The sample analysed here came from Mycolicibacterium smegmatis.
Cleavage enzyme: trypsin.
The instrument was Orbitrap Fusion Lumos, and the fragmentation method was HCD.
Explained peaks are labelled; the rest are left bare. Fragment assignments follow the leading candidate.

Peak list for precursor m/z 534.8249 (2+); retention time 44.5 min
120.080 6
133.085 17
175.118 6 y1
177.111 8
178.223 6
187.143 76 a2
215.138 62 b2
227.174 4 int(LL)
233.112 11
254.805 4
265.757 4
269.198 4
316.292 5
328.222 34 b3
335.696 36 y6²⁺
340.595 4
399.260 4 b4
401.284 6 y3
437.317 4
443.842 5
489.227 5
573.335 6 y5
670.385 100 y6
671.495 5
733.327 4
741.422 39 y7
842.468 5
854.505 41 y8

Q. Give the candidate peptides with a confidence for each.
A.
  TLLAPGDIIR, 0.99

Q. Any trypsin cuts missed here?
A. Count: 0.

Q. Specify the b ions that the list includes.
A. b2, b3 and b4.

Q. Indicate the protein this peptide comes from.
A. Branched-chain amino acid ABC transporter, permease protein (MSMEG_3249, A0QXC2), residues 20 to 29.